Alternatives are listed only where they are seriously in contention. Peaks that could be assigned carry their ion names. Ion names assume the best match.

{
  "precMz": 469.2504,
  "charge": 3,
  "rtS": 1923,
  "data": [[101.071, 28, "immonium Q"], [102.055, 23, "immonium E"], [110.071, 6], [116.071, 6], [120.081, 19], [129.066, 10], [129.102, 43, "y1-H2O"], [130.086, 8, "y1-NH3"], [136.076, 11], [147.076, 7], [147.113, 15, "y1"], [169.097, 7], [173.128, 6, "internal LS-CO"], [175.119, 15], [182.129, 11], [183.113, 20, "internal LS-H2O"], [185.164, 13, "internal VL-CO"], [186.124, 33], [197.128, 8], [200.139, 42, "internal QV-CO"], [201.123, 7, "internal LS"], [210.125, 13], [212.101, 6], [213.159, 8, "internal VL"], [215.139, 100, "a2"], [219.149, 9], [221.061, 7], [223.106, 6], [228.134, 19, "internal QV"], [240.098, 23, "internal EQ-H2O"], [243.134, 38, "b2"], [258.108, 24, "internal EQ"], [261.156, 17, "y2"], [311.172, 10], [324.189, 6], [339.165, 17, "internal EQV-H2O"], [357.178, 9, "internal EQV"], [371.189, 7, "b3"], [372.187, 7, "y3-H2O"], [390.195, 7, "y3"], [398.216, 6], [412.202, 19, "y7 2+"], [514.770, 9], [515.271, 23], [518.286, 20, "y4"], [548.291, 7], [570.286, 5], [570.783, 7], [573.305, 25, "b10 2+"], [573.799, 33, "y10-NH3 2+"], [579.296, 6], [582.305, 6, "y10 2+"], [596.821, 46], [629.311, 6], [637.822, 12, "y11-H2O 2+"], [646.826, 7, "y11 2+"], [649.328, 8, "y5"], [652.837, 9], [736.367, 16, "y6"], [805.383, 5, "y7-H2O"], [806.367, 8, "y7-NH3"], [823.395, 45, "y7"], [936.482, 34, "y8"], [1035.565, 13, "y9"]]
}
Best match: LEQVLSSMKENK
Posterior probability: 99%
Modified residues: none
Formula: C59H104N16O21S
Theoretical neutral mass: 1404.7283 Da
Intensity explained: 70%
Cleavages seen: 11 of 11
Organism: Homo sapiens
Neutral mass: 1404.729 Da
Stretches of unproven order: none

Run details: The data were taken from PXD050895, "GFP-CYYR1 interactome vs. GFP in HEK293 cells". This sample is of Homo sapiens origin. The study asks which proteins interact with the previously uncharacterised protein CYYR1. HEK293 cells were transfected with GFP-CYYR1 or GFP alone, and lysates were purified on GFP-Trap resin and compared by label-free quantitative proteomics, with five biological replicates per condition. The digesting enzyme was trypsin. Mass spectrometer Q Exactive HF-X, fragmentation HCD.